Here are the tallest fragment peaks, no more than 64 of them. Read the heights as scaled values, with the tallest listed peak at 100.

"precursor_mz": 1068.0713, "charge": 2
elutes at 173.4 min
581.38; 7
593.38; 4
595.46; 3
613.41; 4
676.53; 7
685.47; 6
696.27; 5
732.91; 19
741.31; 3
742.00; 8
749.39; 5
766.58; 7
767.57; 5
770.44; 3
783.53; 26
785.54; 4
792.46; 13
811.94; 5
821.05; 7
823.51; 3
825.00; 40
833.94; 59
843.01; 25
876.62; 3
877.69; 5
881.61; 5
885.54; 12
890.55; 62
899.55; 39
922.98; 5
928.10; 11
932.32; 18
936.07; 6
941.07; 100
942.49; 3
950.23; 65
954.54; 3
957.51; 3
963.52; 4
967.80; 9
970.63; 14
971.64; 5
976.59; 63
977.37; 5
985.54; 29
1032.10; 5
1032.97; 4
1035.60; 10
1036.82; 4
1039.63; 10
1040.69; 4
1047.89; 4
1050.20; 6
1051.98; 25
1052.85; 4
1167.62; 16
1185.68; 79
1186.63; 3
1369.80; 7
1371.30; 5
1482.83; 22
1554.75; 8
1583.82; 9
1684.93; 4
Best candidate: [TMT6plex]-TLHGQGFSQPSLTTLTAF
Est. probability: 99%
Elemental formula: C94[13C]4H152N23[15N]O29
Backbone bonds with an ion: 10 of 17
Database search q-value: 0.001
Source protein: Prolyl endopeptidase-like (PREPL, Q4J6C6)
Protein positions: 541-558
Organism: Homo sapiens
Neutral mass: 2134.128 Da
Peptide ends: one end was not made by the enzyme
Interpreted peaks:
b(3)	581.38
b(12)-H2O++	732.91
b(12)++	742.00
b(13)-H2O++	783.53
b(13)++	792.46
b(6)	823.51
b(14)++	843.01
b(15)-H2O++	890.55
b(15)++	899.55
b(16)-H2O++	941.07
a(7)	942.49
b(16)++	950.23
b(7)	970.63
b(7) M+1	971.64
b(17)-H2O++	976.59
b(17)++	985.54
b(8)-H2O	1039.63
b(9)-H2O	1167.62
b(9)	1185.68
b(9) M+1	1186.63
b(12)	1482.83
y(15)	1554.75
b(13)	1583.82
b(14)	1684.93

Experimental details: Material from Homo sapiens was analysed. Digestion: trypsin. The fragmentation method was CID, and the measurements were made on Orbitrap Fusion Lumos. Expect fragment mass errors of up to 0.5 m/z.